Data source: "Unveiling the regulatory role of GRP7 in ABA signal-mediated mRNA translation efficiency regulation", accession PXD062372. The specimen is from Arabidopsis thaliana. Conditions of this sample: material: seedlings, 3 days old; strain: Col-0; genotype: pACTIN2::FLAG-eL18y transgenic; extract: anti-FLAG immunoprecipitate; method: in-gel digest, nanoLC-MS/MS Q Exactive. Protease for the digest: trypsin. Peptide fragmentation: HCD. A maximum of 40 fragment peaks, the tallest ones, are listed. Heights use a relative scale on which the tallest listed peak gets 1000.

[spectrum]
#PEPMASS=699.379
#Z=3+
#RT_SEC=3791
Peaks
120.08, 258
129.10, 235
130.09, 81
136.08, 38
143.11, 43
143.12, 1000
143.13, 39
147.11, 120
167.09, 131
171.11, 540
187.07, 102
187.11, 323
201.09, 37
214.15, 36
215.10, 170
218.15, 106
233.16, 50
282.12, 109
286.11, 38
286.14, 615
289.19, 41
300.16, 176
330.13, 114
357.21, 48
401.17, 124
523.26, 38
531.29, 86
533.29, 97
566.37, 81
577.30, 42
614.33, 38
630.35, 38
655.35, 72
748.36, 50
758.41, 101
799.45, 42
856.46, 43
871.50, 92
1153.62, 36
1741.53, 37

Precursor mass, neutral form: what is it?
2095.115 Da = 3 × (m/z − 1.00728).

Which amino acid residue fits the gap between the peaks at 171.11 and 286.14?
Measured gap 115.03 versus residue mass 115.03: a match to aspartate (D).

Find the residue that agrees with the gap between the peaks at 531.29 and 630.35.
Observed 99.06, residue mass 99.07, matched to valine (V).

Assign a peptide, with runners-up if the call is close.
GLDVDALFISH(cam)IQVNQAAK (probable)

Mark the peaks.
120.08,imm F
129.10,y1-H2O
130.09,y1-NH3
143.12,a2
147.11,y1
171.11,b2
187.07,int(DA)
187.11,int(DV-CO)
215.10,int(DV)
218.15,y2
282.12,int(SH(cam))
286.14,b3
289.19,y3
300.16,int(DAL)
330.13,int(DVD)
401.17,int(DVDA)
523.26,int(SH(cam)IQ)
531.29,y5
533.29,y9^2
630.35,y6
758.41,y7
856.46,y15^2
871.50,y8